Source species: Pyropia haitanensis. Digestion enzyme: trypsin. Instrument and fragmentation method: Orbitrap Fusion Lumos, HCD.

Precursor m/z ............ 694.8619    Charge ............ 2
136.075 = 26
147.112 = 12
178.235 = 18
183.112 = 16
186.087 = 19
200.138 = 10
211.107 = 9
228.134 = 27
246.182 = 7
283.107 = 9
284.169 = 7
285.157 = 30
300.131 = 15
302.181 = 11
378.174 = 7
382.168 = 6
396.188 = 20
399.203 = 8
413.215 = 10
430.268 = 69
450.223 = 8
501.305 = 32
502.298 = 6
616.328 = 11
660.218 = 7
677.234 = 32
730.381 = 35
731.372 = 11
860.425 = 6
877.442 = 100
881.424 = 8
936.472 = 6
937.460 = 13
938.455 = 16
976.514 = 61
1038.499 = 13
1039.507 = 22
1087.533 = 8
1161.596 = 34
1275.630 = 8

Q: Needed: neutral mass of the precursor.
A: 1387.709 Da; that is (m/z − 1.00728) times 2.

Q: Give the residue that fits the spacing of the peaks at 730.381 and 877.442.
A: The difference is 147.061, which corresponds to phenylalanine (F), residue mass 147.068.

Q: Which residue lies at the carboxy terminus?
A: Lysine (K).

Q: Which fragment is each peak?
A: 147.112 = y1; 246.182 = y2; 430.268 = y4; 501.305 = y5; 616.328 = y6; 730.381 = y7; 877.442 = y8; 976.514 = y9; 1161.596 = y11; 1275.630 = y12; 228.134 = b2; 285.157 = b3; 413.215 = b4; 860.425 = y8-NH3; 1087.533 = y10-NH3; 211.107 = b2-NH3; 396.188 = b4-NH3; 1038.499 = b10-H2O; 200.138 = a2; 186.087 = int. GQ; 300.131 = int. NGQ

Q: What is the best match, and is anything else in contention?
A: LNGQVFNDAPSVK [99%]

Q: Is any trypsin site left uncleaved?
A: Missed cleavages: none.

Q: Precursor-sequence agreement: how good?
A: The expected m/z is 694.8621, making the error -0.2 ppm.